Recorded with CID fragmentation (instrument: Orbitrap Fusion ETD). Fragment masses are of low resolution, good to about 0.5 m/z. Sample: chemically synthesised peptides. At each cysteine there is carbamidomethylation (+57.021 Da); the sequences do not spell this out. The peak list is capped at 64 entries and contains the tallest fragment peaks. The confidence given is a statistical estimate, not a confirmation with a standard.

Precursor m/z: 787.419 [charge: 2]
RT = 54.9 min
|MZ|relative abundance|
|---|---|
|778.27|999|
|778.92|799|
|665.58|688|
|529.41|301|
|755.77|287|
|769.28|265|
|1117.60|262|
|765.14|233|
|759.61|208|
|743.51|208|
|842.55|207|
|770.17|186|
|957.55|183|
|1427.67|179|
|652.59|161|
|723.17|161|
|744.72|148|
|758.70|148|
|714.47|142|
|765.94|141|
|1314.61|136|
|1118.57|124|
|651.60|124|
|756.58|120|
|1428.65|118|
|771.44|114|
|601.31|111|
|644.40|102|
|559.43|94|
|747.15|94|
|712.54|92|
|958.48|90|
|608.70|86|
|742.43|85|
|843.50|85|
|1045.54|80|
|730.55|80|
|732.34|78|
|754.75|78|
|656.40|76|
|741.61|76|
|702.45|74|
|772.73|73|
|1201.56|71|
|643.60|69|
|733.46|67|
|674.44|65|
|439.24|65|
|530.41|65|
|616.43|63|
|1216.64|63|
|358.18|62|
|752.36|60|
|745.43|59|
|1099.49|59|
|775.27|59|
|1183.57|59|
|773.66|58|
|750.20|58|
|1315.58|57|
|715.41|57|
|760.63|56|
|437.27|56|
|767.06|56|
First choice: EDLVCDVVDRILK, 0.99
Chemical formula: C67H116N18O23S
Theoretical neutral mass: 1572.8181 Da
Cleavages seen: 12 of 12
Assigned peaks:
m/z 358.18: b3
m/z 439.24: b4-18
m/z 529.41: y4
m/z 530.41: y4 13C
m/z 559.43: y9^2+
m/z 601.31: b10^2+
m/z 644.40: y5
m/z 656.40: y11-18^2+
m/z 665.58: y11^2+
m/z 723.17: y12^2+
m/z 732.34: b6
m/z 743.51: y6
m/z 778.27: p-18^2+
m/z 842.55: y7
m/z 843.50: y7 13C
m/z 957.55: y8
m/z 958.48: y8 13C
m/z 1045.54: b9
m/z 1099.49: y9-18
m/z 1117.60: y9
m/z 1118.57: y9 13C
m/z 1183.57: b10-18
m/z 1201.56: b10
m/z 1216.64: y10
m/z 1314.61: b11
m/z 1315.58: b11 13C
m/z 1427.67: b12
m/z 1428.65: b12 13C